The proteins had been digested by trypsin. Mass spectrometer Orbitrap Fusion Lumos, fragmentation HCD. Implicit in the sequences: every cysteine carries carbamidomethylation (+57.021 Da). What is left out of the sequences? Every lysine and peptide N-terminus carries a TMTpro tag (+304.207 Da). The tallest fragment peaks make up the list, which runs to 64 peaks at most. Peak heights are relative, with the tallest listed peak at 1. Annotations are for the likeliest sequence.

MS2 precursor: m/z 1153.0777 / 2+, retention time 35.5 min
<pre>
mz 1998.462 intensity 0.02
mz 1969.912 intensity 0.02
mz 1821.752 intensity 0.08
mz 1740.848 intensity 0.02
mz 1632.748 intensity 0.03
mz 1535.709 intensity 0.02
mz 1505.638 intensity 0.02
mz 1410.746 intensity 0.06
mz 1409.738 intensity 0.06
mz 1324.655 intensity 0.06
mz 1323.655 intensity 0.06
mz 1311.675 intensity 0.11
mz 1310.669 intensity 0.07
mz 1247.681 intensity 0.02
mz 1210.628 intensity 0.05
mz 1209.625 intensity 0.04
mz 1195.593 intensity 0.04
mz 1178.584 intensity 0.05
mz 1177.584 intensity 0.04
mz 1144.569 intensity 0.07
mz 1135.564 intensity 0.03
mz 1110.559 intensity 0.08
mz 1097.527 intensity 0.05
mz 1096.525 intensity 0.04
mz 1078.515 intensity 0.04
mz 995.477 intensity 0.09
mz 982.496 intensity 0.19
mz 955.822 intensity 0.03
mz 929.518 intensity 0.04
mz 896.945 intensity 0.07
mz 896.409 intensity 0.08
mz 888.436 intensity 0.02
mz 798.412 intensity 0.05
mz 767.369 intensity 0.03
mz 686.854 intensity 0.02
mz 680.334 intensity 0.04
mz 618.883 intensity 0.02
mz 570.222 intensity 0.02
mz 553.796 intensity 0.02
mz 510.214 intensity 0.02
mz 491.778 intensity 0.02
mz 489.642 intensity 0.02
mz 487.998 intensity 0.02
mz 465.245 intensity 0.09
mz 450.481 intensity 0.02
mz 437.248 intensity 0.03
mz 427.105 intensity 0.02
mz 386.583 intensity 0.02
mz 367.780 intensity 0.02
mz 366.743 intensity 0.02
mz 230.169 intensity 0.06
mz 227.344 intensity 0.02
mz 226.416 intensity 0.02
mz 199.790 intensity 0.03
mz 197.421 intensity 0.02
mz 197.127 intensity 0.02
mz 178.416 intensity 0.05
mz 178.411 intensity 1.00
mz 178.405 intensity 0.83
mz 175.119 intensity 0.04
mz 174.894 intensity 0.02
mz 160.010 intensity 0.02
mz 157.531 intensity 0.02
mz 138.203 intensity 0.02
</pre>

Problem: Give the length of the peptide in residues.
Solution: A total of 17 residues.

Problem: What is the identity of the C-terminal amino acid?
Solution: Arginine [R].

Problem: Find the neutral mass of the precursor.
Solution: 2304.141 Da, which is the difference m/z − 1.00728 multiplied by 2.

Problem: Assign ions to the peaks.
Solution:
y1+ +R 175.12
y6+ 798.41
y8+ +PS 982.50
y9+ +Q 1110.56
y10+ +V 1209.63
y11+ +T 1310.67
y12+ +V 1409.74
b1+ +C 465.25
b3+ +TN 680.33
b4+ +S 767.37
b5+ +E 896.41
b6+ +V 995.48
b7+ +T 1096.53
b8+ +V 1195.59
b9+ +Q 1323.66
b7-H2O+ 1078.52
b8-H2O+ 1177.58
a1+ 437.25
parent-NH3++ 1144.57
b7+ isotope 1097.53
b8-H2O+ isotope 1178.58
y10+ isotope 1210.63
b9+ isotope 1324.66
y12+ isotope 1410.75

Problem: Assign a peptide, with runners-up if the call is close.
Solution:
1) CTNSEVTVQPSPYLSYR, probability 99%

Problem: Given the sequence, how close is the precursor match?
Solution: The error is +1.2 ppm relative to the theoretical m/z of 1153.0763.

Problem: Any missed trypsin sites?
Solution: No missed cleavages.

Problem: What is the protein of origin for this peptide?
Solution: Translation initiation factor eIF2 assembly protein (CDC123, O75794), residues 289 to 305.